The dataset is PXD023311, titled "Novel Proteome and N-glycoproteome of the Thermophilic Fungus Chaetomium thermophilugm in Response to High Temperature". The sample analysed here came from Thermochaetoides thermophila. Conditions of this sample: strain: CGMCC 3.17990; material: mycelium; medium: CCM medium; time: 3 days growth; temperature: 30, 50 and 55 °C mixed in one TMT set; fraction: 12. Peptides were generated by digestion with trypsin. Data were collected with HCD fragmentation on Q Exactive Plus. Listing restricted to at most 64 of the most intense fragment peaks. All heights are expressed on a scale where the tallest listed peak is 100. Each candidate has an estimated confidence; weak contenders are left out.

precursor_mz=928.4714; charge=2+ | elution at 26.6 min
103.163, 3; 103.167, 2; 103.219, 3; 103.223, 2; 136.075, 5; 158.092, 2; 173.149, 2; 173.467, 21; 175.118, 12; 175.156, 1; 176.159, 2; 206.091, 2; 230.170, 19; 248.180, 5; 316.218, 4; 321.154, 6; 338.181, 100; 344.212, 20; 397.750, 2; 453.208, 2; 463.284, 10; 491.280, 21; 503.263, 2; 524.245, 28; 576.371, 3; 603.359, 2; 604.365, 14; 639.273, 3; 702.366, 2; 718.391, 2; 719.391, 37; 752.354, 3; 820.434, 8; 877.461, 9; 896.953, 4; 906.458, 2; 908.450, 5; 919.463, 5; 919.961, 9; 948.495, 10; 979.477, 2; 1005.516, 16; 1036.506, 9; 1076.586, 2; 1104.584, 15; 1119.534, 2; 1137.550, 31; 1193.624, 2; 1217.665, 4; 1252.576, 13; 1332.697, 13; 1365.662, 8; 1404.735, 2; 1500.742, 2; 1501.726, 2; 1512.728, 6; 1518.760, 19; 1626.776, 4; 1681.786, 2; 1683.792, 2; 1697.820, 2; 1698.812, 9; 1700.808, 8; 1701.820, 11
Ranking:
1. [TMT6plex]-NFIDTGAGVIDADYR: firm
PTMs: a TMT 6/10/11-plex tag on the N-terminus | Error: -1.7 ppm | Cleavages seen: 14 of 14 | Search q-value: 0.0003 | Protein: Deoxyuridine 5'-triphosphate nucleotidohydrolase (CTHT_0061030, G0SF72) | Location: 122-136 | Organism: Chaetomium thermophilum | Stretches of unproven order: none
Ion assignments: [(136.075, "immonium Y"), (158.092, "y1-NH3"), (175.118, "y1"), (230.170, "tag ion"), (316.218, "a1"), (321.154, "y2-NH3"), (338.181, "y2"), (344.212, "b1"), (453.208, "y3"), (463.284, "a2"), (491.280, "b2"), (524.245, "y4"), (576.371, "a3"), (604.365, "b3"), (639.273, "y5"), (702.366, "b4-NH3"), (719.391, "b4"), (752.354, "y6"), (820.434, "b5"), (877.461, "b6"), (908.450, "y8"), (919.463, "precursor-H2O²⁺"), (919.961, "precursor-NH3²⁺"), (948.495, "b7"), (979.477, "y9"), (1005.516, "b8"), (1036.506, "y10"), (1076.586, "a9"), (1104.584, "b9"), (1119.534, "y11-H2O"), (1137.550, "y11"), (1217.665, "b10"), (1252.576, "y12"), (1332.697, "b11"), (1365.662, "y13"), (1500.742, "b13-H2O"), (1501.726, "b13-NH3"), (1512.728, "y14"), (1518.760, "b13")]